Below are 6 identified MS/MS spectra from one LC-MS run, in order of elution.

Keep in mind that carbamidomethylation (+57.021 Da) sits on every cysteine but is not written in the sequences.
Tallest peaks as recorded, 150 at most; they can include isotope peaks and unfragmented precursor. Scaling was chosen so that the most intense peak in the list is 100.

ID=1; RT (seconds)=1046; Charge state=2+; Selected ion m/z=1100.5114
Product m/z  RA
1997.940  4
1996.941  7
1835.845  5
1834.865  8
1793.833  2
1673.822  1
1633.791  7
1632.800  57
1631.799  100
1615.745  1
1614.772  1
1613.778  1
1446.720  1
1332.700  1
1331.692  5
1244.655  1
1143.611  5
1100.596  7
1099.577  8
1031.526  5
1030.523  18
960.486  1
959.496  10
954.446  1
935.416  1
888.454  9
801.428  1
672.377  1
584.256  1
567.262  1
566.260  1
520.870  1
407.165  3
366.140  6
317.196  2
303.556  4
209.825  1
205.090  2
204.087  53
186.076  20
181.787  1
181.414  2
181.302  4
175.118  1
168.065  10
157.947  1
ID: GQDSTIAASEQQVAAR with O-linked sugar of composition HexNAc2Hex1 (+568.212 Da); the site is not settled
Certainty: 0.90
Other candidates: none
Measured neutral mass: 2199.008 Da
Interpreted peaks: 168.065 is ox HexNAc-2H2O, 175.118 is y1, 186.076 is ox HexNAc-H2O, 204.087 is ox HexNAc, 205.090 is ox HexNAc iso1, 317.196 is y3, 366.140 is ox HexHexNAc, 584.256 is b6-H2O, 672.377 is y6, 801.428 is y7, 888.454 is y8, 959.496 is y9, 1030.523 is y10, 1031.526 is y10 iso1, 1143.611 is y11, 1244.655 is y12, 1331.692 is y13, 1332.700 is y13 iso1, 1446.720 is y14, 1631.799 is Y0, 1632.800 is Y0 iso1, 1633.791 is Y0 iso2, 1834.865 is Y1

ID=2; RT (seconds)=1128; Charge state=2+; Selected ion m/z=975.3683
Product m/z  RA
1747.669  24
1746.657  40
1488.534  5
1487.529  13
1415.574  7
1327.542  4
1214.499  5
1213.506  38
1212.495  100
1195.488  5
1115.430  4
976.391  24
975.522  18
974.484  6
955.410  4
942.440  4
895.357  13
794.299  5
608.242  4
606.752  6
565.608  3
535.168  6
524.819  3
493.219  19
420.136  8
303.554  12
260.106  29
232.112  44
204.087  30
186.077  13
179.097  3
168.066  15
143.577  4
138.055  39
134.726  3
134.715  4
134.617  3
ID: CVCDPGYTGEDCGTR with O-linked sugar of composition HexNAc1 (+203.079 Da); the site is not settled
Certainty: 0.90
Other candidates: none
Measured neutral mass: 1948.722 Da
Interpreted peaks: 138.055 is ox HexNAc fragment, 168.066 is ox HexNAc-2H2O, 186.077 is ox HexNAc-H2O, 204.087 is ox HexNAc, 232.112 is a2, 260.106 is b2, 420.136 is b3, 493.219 is y4, 535.168 is b4, 606.752 is y11(2+), 608.242 is y5, 794.299 is y7, 895.357 is y8, 1115.430 is y10, 1195.488 is y11-NH3, 1212.495 is y11, 1213.506 is y11 iso1, 1214.499 is y11 iso2, 1327.542 is y12, 1487.529 is y13, 1488.534 is y13 iso1, 1746.657 is Y0, 1747.669 is Y0 iso1

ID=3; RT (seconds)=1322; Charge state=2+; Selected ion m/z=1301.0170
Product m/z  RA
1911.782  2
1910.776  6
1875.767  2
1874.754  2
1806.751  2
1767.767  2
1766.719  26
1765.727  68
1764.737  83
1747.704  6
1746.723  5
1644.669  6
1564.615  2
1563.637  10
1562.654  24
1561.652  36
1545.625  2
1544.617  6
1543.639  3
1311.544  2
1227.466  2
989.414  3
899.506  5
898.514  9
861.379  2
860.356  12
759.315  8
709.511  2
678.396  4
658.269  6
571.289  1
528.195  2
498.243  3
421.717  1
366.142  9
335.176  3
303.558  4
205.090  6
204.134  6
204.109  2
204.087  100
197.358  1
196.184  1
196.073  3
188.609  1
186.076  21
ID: ISEEN(HexNAc2Hex3Fuc1)ETTCYMGK selected as M+1
Certainty: 0.90
Other candidates: none
Bonds covered: 7 of 12
Organism: Homo sapiens
Measured neutral mass: 2600.019 Da (M+1 peak)
Order taken from the database: I1-N5, G12-K13
Interpreted peaks: 186.076 is ox HexNAc-H2O, 204.087 is ox HexNAc, 204.134 is y2, 205.090 is ox HexNAc iso1, 335.176 is y3, 366.142 is ox HexHexNAc, 498.243 is y4, 528.195 is ox Hex2HexNAc, 658.269 is y5, 759.315 is y6, 860.356 is y7, 989.414 is y8, 1227.466 is b10, 1561.652 is Y0, 1562.654 is Y0 iso1, 1764.737 is Y1, 1765.727 is Y1 iso1, 1766.719 is Y1 iso2, 1910.776 is Y1+Fuc, 1911.782 is Y1+Fuc iso1

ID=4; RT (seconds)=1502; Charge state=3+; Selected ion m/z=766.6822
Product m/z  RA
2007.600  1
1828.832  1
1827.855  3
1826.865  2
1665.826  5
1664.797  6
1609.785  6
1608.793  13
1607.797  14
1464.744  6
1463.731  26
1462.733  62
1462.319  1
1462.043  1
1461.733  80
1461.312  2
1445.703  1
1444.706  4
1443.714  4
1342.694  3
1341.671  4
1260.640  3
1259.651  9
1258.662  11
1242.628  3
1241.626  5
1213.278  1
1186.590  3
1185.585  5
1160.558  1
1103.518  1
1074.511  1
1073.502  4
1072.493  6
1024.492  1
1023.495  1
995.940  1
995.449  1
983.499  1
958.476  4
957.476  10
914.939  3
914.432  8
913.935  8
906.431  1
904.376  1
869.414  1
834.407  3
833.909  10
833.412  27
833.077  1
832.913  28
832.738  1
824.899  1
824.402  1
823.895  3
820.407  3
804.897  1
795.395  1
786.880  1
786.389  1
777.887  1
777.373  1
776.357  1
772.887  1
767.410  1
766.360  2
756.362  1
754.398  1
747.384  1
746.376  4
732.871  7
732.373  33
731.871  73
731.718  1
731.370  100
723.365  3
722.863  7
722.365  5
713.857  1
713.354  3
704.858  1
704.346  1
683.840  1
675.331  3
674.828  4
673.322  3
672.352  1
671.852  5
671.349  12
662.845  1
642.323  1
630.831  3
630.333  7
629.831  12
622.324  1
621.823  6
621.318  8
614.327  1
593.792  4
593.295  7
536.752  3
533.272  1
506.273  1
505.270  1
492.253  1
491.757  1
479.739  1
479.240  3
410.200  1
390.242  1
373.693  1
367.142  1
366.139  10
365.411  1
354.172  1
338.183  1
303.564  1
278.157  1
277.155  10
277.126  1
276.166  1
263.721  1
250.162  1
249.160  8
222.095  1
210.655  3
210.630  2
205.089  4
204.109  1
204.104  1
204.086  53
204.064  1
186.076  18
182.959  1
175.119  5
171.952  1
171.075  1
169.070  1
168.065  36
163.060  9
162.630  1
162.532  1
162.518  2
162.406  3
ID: LYLDHNN(HexNAc2Hex3Fuc1)LTR selected as M+1
Certainty: 0.90
Other candidates: none
Bonds covered: 6 of 9
Organism: Homo sapiens
Measured neutral mass: 2297.025 Da (M+1 peak)
Order taken from the database: L1-Y2, N6-L8
Interpreted peaks: 168.065 is ox HexNAc-2H2O, 169.070 is ox HexNAc-2H2O iso1, 175.119 is y1, 186.076 is ox HexNAc-H2O, 204.086 is ox HexNAc, 205.089 is ox HexNAc iso1, 249.160 is a2, 250.162 is a2 iso1, 276.166 is y2, 277.155 is b2, 278.157 is b2 iso1, 366.139 is ox HexHexNAc, 367.142 is ox HexHexNAc iso1, 479.240 is int HNNL, 491.757 is y8(2+), 505.270 is b4, 506.273 is b4 iso1, 614.327 is a5, 629.831 is Y0(2+), 630.333 is Y0(2+) iso1, 630.831 is Y0(2+) iso2, 642.323 is b5, 731.370 is Y1(2+), 731.871 is Y1(2+) iso1, 732.373 is Y1(2+) iso2, 732.871 is Y1(2+) iso3, 754.398 is y6, 832.913 is Y2(2+), 833.412 is Y2(2+) iso1, 833.909 is Y2(2+) iso2, 834.407 is Y2(2+) iso3, 869.414 is y7, 913.935 is Y3(2+), 914.432 is Y3(2+) iso1, 914.939 is Y3(2+) iso2, 983.499 is b8, 1258.662 is Y0, 1461.733 is Y1, 1462.733 is Y1 iso1, 1463.731 is Y1 iso2, 1464.744 is Y1 iso3, 1607.797 is Y1+Fuc, 1608.793 is Y1+Fuc iso1, 1609.785 is Y1+Fuc iso2, 1664.797 is Y2, 1826.865 is Y3, 1827.855 is Y3 iso1

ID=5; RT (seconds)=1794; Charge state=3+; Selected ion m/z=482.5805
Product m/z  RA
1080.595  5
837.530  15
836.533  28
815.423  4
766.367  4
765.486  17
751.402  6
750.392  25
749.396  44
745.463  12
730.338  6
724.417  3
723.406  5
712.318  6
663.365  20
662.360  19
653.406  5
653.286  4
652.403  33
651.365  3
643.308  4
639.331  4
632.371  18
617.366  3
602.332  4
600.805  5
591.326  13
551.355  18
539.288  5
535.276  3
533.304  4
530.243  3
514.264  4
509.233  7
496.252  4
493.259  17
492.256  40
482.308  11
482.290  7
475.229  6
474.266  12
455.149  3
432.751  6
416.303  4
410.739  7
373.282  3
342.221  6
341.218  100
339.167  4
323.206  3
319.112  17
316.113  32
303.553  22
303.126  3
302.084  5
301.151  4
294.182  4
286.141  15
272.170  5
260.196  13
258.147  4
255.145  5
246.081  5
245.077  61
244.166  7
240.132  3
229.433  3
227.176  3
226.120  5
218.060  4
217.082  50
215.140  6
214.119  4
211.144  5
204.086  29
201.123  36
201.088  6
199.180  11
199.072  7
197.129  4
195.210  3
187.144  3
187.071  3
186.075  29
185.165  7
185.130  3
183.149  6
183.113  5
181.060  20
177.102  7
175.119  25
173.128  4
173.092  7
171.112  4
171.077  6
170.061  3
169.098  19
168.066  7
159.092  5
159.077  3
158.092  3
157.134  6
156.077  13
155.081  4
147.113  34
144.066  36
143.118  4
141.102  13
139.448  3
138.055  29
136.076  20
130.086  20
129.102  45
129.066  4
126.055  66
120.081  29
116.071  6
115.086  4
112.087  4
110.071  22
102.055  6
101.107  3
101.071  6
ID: DEAIT(O-HexNAc1Hex1)PLPPK
Certainty: 0.90
Other candidates: none
Bonds covered: 7 of 9
Organism: Homo sapiens
Measured neutral mass: 1444.720 Da
Order taken from the database: D1-E2, P6-L7
Interpreted peaks: 101.107 is K immonium, 102.055 is E immonium, 129.102 is y1-H2O, 130.086 is y1-NH3, 138.055 is ox HexNAc fragment, 144.066 is ox HexNAc fragment, 147.113 is y1, 168.066 is ox HexNAc-2H2O, 171.112 is y3(2+), 186.075 is ox HexNAc-H2O, 204.086 is ox HexNAc, 217.082 is a2, 244.166 is y2, 245.077 is b2, 246.081 is b2 iso1, 316.113 is b3, 323.206 is y3-H2O, 341.218 is y3, 342.221 is y3 iso1, 551.355 is y5, 652.403 is y6, 653.406 is y6 iso1, 765.486 is y7, 1080.595 is Y0

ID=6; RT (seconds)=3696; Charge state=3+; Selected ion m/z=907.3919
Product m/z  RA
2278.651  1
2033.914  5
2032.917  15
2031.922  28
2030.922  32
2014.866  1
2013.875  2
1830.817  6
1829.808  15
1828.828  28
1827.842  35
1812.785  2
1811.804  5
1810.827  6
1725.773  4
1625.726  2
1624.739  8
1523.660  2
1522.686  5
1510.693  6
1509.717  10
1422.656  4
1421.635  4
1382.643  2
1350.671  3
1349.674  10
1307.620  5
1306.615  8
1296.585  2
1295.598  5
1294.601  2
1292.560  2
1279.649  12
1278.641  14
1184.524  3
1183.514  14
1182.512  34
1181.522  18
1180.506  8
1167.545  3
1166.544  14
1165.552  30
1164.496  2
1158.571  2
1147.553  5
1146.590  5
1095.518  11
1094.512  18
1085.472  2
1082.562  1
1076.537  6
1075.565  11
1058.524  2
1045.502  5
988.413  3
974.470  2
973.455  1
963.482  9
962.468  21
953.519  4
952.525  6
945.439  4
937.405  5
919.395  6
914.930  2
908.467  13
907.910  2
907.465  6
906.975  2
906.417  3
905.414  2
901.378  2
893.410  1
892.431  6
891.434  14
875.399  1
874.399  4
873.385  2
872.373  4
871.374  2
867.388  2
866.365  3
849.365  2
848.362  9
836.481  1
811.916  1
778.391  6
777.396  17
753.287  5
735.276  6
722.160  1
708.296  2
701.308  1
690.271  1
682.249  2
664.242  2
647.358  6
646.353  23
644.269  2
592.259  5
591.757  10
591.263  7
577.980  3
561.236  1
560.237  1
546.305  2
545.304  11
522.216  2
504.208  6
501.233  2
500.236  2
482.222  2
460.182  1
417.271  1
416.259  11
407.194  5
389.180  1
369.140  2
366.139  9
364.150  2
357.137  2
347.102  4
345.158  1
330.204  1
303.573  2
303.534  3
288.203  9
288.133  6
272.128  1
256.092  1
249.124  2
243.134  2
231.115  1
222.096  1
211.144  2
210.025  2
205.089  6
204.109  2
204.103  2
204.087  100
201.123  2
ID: GTFTDCALAN(HexNAc2Hex3)MTEQIR
Certainty: 0.90
Other candidates: none
Bonds covered: 12 of 15
Organism: Homo sapiens
Measured neutral mass: 2719.154 Da
Order taken from the database: G1-F3, I15-R16
Interpreted peaks: 204.087 is ox HexNAc, 205.089 is ox HexNAc iso1, 249.124 is int TF, 288.133 is b3-H2O, 288.203 is y2, 345.158 is int CAL, 347.102 is int DCA, 364.150 is int FTD, 366.139 is ox HexHexNAc, 407.194 is b4, 416.259 is y3, 460.182 is int DCAL, 504.208 is b5-H2O, 522.216 is b5, 545.304 is y4, 546.305 is y4 iso1, 646.353 is y5, 647.358 is y5 iso1, 664.242 is b6-H2O, 682.249 is b6, 735.276 is b7-H2O, 753.287 is b7, 777.396 is y6, 848.362 is b8-H2O, 849.365 is b8-H2O iso1, 866.365 is b8, 874.399 is y7-NH3, 875.399 is y7-NH3 iso1, 891.434 is y7, 892.431 is y7 iso1, 919.395 is b9-H2O, 937.405 is b9, 945.439 is y8-NH3, 962.468 is y8, 1058.524 is y9-NH3, 1075.565 is y9, 1146.590 is y10, 1164.496 is b11-H2O, 1182.512 is b11, 1183.514 is b11 iso1, 1184.524 is b11 iso2, 1306.615 is y11, 1307.620 is y11 iso1, 1421.635 is y12, 1522.686 is y13, 1827.842 is Y0, 2030.922 is Y1, 2031.922 is Y1 iso1, 2032.917 is Y1 iso2, 2033.914 is Y1 iso3

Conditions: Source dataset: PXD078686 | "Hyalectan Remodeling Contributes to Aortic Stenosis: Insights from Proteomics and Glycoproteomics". organism=Homo sapiens. Sample details: material: aortic valve leaflet; extract: 4 M guanidine hydrochloride extract (core matrisome), deglycosylated. Cleavage enzyme: trypsin. MS/MS on Q Exactive HF, fragmentation by HCD.